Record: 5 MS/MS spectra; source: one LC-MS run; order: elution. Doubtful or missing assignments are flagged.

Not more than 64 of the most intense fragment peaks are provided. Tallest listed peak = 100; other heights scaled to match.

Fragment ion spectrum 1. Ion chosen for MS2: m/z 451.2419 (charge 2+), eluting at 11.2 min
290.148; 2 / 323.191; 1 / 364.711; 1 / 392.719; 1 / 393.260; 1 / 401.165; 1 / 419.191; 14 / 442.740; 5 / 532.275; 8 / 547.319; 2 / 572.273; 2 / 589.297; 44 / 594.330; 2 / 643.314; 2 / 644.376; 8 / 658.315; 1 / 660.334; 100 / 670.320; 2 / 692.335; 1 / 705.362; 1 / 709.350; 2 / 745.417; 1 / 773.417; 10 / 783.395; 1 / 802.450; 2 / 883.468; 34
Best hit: QIAGIEDR
P(correct): 99%
Modifications: none | Monoisotopic mass: 900.4665 Da | Precursor mass error: +3.0 ppm | Backbone bonds with an ion: 6 of 7 | Measured neutral mass: 900.469 Da
Matched peaks:
660.334,y6
589.297,y5
419.191,y3
773.417,y7
532.275,y4
643.314,y6-NH3
572.273,y5-NH3
709.350,b7-H2O
290.148,y2
594.330,b6-H2O

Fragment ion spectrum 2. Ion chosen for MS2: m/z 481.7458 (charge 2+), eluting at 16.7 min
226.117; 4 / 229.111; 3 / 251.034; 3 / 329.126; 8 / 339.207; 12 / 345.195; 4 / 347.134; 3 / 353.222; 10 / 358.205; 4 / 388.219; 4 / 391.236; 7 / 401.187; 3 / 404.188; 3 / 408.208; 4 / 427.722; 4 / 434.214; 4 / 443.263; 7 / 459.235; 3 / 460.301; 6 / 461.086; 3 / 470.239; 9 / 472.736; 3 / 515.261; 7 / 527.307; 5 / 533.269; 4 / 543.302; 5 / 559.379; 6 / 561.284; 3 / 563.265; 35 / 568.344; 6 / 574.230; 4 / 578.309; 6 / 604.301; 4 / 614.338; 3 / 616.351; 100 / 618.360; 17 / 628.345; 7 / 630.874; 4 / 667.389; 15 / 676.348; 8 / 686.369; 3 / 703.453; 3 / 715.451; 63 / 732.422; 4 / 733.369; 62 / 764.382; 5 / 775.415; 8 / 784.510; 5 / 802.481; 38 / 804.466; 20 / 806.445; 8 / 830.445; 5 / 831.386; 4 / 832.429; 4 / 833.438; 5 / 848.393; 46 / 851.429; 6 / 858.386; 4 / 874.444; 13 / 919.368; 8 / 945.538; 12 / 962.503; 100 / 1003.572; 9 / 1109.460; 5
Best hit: C[+57.0215]SVPQIMK
P(correct): 55%
Measured neutral mass: 961.477 Da
Matched peaks:
616.351,y5
329.126,b3-H2O
391.236,y3
347.134,b3
472.736,precursor-H2O++

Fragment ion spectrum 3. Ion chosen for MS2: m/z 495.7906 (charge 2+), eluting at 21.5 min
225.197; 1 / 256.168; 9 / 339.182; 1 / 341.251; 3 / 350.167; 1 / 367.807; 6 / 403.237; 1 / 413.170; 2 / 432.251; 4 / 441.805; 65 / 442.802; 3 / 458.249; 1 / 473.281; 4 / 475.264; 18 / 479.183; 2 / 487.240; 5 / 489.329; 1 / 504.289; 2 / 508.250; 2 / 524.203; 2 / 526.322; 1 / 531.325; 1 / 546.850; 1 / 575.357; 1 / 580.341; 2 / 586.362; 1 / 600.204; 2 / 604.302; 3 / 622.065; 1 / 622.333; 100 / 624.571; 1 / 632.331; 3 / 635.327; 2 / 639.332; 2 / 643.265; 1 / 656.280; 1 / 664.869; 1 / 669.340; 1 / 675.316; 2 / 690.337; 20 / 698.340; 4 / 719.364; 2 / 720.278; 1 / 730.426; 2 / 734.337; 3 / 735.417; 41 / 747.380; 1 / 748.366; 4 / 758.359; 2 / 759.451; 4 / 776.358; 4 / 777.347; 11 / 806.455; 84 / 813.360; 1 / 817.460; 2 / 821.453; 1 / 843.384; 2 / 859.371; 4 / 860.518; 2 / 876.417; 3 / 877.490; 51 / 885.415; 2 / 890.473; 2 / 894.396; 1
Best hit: IAAIFTQAR
P(correct): 98%
Modifications: none | Monoisotopic mass: 989.5658 Da | Precursor mass error: +0.8 ppm | Backbone bonds with an ion: 5 of 8 | Measured neutral mass: 989.567 Da
Matched peaks:
622.333,y5
806.455,y7
877.490,y8
735.417,y6
475.264,y4
256.168,b3
403.237,internal-AAIF

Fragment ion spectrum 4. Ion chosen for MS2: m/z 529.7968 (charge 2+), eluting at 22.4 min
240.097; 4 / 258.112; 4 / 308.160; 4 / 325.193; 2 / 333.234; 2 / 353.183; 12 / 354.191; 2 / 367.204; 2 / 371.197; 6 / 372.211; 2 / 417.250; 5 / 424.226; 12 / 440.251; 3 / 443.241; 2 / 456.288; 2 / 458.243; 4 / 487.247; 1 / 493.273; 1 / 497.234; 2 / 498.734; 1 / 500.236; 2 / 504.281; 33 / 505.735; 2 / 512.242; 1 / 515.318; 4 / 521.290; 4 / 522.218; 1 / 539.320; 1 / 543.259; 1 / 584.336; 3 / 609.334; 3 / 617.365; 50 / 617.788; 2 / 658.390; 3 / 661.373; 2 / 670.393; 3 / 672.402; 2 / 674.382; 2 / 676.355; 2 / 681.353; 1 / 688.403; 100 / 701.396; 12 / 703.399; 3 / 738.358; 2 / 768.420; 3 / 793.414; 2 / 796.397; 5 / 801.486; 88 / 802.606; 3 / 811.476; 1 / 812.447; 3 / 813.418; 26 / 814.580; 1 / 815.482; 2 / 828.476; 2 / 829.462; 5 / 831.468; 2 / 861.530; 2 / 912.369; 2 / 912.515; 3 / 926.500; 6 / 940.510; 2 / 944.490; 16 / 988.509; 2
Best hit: EQIALSIER
P(correct): 99%
Modifications: none | Monoisotopic mass: 1057.5768 Da | Precursor mass error: +2.1 ppm | Backbone bonds with an ion: 5 of 8 | Measured neutral mass: 1057.579 Da
Matched peaks:
688.403,y6
801.486,y7
617.365,y5
504.281,y4
424.226,b4-H2O
353.183,b3-H2O
371.197,b3
417.250,y3
521.290,precursor-NH3++
258.112,b2
240.097,b2-H2O
912.515,y8-NH3
670.393,y6-H2O
487.247,y4-NH3

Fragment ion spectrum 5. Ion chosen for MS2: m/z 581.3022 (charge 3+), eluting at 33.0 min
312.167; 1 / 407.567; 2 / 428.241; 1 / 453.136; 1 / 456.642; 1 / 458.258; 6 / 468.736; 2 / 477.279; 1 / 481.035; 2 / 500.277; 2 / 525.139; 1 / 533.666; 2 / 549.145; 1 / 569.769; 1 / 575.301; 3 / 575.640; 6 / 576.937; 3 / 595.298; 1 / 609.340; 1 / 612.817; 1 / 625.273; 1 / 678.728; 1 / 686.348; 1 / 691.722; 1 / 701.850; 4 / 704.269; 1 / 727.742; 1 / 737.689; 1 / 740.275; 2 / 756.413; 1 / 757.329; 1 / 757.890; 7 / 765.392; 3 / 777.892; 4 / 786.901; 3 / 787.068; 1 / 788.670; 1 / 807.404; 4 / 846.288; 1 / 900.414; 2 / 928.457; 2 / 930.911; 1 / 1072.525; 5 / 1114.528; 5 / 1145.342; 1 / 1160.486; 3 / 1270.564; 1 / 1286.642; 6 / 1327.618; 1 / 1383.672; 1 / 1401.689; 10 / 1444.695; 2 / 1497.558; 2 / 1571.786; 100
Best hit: GLGIDTLHQYWPDVK
P(correct): 99%
Modifications: none | Monoisotopic mass: 1740.8835 Da | Precursor mass error: +0.7 ppm | Backbone bonds with an ion: 7 of 14 | Measured neutral mass: 1740.885 Da
Matched peaks:
1571.786,y13
1401.689,y11
757.890,y12++
458.258,y4
1286.642,y10
1072.525,y8
807.404,y6
777.892,y13-NH3++
575.301,precursor-H2O+++
1383.672,y11-H2O

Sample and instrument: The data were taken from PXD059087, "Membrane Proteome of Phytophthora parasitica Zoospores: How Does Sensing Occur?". Taxonomy: Phytophthora nicotianae. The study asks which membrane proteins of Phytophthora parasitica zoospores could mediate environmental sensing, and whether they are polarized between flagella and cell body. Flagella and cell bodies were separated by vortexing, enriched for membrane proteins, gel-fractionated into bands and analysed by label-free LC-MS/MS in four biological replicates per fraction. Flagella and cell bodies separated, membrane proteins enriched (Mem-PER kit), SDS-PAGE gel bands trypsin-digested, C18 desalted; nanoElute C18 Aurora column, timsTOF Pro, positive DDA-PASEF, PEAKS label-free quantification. The sample: material: zoospore flagella membrane fraction; time: zoospore stage; medium: V8 liquid medium, then 2% water agar for 7 days, zoospores released in water; extract: membrane-enriched (Mem-PER), SDS-PAGE gel band in-gel tryptic digest. The protease used was trypsin. MS/MS acquired on timsTOF Pro.